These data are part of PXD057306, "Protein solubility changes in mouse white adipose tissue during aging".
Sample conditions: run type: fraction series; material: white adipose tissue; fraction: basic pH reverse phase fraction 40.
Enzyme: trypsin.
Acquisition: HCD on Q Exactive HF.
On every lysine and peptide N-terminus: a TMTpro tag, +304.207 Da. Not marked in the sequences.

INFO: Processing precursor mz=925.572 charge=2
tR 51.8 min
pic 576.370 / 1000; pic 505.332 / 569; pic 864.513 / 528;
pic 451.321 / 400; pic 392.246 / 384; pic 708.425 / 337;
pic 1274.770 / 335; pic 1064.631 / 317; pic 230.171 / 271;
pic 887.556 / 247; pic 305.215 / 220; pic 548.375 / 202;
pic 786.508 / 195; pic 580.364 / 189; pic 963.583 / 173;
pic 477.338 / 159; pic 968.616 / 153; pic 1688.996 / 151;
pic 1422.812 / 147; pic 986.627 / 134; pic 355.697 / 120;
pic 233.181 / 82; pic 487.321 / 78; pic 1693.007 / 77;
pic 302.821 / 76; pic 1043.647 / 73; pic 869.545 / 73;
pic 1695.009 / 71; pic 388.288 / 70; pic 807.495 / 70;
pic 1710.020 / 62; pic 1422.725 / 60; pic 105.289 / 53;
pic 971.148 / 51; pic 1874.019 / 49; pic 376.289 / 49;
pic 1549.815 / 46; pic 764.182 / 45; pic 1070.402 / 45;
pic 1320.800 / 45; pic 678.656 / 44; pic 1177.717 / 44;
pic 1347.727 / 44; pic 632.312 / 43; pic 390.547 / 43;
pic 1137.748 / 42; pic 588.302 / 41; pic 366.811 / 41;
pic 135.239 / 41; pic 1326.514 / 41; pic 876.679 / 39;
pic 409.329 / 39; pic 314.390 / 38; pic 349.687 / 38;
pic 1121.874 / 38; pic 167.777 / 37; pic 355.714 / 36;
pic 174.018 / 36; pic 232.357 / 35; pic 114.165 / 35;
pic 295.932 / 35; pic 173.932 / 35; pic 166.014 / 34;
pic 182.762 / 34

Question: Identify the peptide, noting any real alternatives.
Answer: SLAPLTVGVQEK (0.99)

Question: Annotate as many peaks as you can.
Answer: b3 (576.370), b2 (505.332), y5 (864.513), y1 (451.321), b1 (392.246), y3 (708.425), y9 (1274.770), y7 (1064.631), b6 (887.556), cleaved tag (305.215), a3 (548.375), b5 (786.508), y2 (580.364), y6 (963.583), a2 (477.338), b7-18 (968.616), b7 (986.627), b2-18 (487.321), b8 (1043.647), b6-18 (869.545), y4 (807.495), y8 (1177.717)

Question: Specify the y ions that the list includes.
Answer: y1, y2, y3, y4, y5, y6, y7, y8 and y9.

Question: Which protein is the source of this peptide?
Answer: Apolipoprotein A-IV (Apoa4, P06728), residues 222 to 233.